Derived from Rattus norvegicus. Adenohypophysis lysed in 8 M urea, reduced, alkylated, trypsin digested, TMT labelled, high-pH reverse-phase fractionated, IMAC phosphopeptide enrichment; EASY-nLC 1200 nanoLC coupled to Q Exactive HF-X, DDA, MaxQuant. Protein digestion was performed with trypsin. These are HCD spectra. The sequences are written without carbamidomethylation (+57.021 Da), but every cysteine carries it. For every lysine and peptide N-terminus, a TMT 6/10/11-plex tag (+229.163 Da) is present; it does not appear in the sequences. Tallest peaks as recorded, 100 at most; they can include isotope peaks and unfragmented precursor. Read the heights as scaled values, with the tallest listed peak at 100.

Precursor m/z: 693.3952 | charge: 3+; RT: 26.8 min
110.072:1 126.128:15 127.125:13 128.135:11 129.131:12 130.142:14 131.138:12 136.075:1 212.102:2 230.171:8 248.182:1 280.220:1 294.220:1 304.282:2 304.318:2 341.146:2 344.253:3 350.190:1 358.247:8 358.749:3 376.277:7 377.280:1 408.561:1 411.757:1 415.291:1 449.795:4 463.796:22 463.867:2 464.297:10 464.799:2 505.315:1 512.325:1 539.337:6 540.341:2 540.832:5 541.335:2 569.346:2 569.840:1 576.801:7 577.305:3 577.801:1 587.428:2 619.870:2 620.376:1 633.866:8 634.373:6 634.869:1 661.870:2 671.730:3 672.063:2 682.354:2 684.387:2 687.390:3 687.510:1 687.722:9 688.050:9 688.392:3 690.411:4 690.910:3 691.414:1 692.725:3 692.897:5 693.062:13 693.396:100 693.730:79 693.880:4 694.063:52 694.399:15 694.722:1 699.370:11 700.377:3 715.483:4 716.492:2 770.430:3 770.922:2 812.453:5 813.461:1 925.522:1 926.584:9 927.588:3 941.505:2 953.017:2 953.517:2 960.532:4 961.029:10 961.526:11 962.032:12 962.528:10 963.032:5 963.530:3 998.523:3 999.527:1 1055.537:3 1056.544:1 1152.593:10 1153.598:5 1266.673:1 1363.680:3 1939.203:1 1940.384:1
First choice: KQPNPGGELCYK 99%
Monoisotopic mass: 2077.1599 Da; Intensity explained: 80%; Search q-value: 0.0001; Species: Rattus norvegicus
Annotation: 376.277 = y1 | 539.337 = y2 | 699.370 = y3 | 350.190 = y3^2 | 812.453 = y4 | 941.505 = y5 | 998.523 = y6 | 1055.537 = y7 | 1152.593 = y8 | 576.801 = y8^2 | 1363.680 = y10 | 682.354 = y10^2 | 587.428 = b1 | 294.220 = b1^2 | 715.483 = b2 | 358.247 = b2^2 | 926.584 = b4 | 463.796 = b4^2 | 512.325 = b5^2 | 540.832 = b6^2 | 569.346 = b7^2 | 633.866 = b8^2 | 690.411 = b9^2 | 770.430 = b10^2 | 687.390 = precursor-H2O^3 | 687.722 = precursor-NH3^3 | 693.396 = precursor^3 | 212.102 = internal PN | 341.146 = internal PGGE | 136.075 = Imm-Y | 230.171 = cleaved tag | 126.128 = reporter ion | 127.125 = reporter ion | 128.135 = reporter ion | 129.131 = reporter ion | 130.142 = reporter ion | 131.138 = reporter ion | 358.749 = b2^2 isotope | 377.280 = y1 isotope | 464.297 = b4^2 isotope | 464.799 = b4^2 2nd isotope | 540.341 = y2 isotope | 541.335 = b6^2 isotope | 577.305 = y8^2 isotope | 634.373 = b8^2 isotope | 634.869 = b8^2 2nd isotope | 688.050 = precursor-NH3^3 isotope | 690.910 = b9^2 isotope | 691.414 = b9^2 2nd isotope | 693.730 = precursor^3 isotope | 694.063 = precursor^3 2nd isotope | 694.399 = precursor^3 3rd isotope | 700.377 = y3 isotope | 716.492 = b2 isotope | 813.461 = y4 isotope | 927.588 = b4 isotope | 999.527 = y6 isotope | 1056.544 = y7 isotope | 1153.598 = y8 isotope